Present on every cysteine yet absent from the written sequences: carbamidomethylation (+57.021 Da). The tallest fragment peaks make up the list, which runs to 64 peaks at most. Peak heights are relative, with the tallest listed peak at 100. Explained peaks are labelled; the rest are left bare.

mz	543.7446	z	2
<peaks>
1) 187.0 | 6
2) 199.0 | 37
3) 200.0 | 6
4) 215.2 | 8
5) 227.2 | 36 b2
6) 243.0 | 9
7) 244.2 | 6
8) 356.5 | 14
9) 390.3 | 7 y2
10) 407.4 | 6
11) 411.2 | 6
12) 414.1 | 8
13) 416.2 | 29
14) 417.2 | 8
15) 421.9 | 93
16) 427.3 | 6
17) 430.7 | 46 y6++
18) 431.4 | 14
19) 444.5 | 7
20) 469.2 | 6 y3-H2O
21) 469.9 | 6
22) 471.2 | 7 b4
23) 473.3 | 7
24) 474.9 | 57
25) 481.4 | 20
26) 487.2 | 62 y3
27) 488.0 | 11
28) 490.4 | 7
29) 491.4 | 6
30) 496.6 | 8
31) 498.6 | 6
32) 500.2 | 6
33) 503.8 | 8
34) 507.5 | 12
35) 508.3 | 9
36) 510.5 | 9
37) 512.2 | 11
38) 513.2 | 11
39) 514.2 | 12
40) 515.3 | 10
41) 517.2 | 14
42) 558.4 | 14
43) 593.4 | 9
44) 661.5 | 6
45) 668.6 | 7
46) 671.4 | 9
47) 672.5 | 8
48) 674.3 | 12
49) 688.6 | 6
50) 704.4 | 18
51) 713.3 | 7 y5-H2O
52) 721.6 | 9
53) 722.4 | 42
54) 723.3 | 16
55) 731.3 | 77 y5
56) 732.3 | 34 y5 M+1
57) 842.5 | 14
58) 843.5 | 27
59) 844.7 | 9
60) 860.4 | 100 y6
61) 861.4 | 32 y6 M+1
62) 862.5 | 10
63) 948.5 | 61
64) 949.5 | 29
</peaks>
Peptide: ILEDEPY(ph)K (very strong, 98%)
Molecular formula: C46H72N9O19P
Monoisotopic mass: 1085.4682 Da
Mass error: +5.9 ppm
Intensity explained: 34%

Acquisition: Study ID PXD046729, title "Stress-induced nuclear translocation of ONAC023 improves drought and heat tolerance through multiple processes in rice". The sample was obtained from Oryza sativa. Recorded for this sample: strain: Zhonghua 11 (japonica); material: seedlings; extract: anti-FLAG immunoprecipitation, in-gel trypsin digest. Instrument | LTQ Orbitrap Velos. Fragments were measured at unit resolution, so match them within 0.5 m/z.